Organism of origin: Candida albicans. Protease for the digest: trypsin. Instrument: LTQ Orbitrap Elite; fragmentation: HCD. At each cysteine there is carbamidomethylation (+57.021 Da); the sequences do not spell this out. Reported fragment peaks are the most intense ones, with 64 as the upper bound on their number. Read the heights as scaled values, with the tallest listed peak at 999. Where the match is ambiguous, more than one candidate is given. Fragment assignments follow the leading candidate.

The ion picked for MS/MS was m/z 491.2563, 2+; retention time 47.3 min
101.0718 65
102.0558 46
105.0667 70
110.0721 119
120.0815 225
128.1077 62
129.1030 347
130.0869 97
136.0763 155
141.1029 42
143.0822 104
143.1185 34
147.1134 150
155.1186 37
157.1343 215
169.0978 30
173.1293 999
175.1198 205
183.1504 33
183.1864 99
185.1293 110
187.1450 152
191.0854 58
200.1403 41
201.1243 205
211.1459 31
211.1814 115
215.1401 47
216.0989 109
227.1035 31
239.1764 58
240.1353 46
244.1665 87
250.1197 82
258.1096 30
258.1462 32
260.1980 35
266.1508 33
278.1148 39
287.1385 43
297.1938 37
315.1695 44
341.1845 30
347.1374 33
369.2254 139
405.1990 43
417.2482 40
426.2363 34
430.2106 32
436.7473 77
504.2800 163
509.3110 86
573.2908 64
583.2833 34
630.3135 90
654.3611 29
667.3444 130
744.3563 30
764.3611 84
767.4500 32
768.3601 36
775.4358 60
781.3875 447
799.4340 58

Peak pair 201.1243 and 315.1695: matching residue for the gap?
The gap is 114.0452, which matches asparagine (N), residue mass 114.0429.

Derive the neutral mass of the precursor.
The m/z less the proton mass (1.00728), all multiplied by 2, is 980.498 Da.

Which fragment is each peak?
173.1293 a2, 781.3875 y6, 175.1198 y1, 201.1243 b2, 504.2800 y4, 136.0763 imm Y, 667.3444 y5, 764.3611 y6-NH3, 102.0558 imm E, 315.1695 b3, 287.1385 y2-NH3, 417.2482 y3

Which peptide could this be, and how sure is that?
SINYSLER
P(correct): 0.99
Alternatives: -

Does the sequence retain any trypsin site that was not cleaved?
None.

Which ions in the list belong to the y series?
y1, y3, y4, y5 and y6.